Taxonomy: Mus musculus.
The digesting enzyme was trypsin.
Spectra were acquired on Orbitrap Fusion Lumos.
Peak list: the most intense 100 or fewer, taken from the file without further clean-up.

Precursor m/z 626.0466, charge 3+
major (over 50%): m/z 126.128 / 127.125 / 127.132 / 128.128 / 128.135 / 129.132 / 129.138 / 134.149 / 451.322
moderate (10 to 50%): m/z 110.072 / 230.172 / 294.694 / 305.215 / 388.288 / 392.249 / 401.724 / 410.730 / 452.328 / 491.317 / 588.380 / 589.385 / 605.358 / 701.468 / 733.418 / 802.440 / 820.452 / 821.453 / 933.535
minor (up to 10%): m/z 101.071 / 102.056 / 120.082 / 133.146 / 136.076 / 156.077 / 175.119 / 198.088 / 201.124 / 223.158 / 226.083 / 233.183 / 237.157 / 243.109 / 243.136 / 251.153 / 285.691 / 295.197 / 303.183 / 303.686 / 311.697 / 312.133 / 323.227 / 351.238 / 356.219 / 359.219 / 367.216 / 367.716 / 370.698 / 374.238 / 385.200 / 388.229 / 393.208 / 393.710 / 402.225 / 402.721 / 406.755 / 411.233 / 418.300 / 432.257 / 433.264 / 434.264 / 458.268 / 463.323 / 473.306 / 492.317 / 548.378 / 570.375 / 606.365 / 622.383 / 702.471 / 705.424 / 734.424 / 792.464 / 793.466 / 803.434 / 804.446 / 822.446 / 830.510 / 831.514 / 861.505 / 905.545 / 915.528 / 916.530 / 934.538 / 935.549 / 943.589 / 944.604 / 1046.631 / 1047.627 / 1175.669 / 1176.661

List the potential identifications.
[+304.2071]-SVNQSLLELHK[+304.2071]
Match confidence: confident, 99%
Lower-ranked matches: -

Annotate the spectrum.
128.135	reporter ion
129.138	reporter ion
126.128	reporter ion
129.132	reporter ion
127.132	reporter ion
134.149	reporter ion
127.125	reporter ion
128.128	reporter ion
451.322	y1
110.072	imm(H)
588.380	y2
820.452	b5
605.358	b3
802.440	b5-18
294.694	y2^2
491.317	b2
392.249	b1
305.215	cleaved tag
733.418	b4
933.535	b6
701.468	y3
821.453	b5 iso1
589.385	y2 iso1
452.328	y1 iso1
934.538	b6 iso1
830.510	y4
295.197	y2^2 iso1
606.365	b3 iso1
101.071	imm(Q)
1175.669	b8
943.589	y5
915.528	b6-18
734.424	b4 iso1
1046.631	b7
243.136	int. LE
916.530	b6-18 iso1
133.146	reporter ion
223.158	int. LH-28
705.424	a4
831.514	y4 iso1
905.545	a6
243.109	int. NQ
702.471	y3 iso1
351.238	y3^2
473.306	b2-18
492.317	b2 iso1
406.755	y4-18^2
1047.627	b7 iso1
251.153	int. LH
570.375	y2-18
463.323	a2
201.124	int. SL
935.549	b6 iso2
102.056	imm(E)
356.219	int. LLE

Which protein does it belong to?
Ferritin heavy chain (Fth1, P09528), residues 110 to 120.

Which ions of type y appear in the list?
y1, y2, y3, y4 and y5.

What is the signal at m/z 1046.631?
You are looking at b7 at m/z 1046.631, which corresponds to the first 7 residues (SVNQSLL), charge 1+.

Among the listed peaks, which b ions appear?
b1, b2, b3, b4, b5, b6, b7 and b8.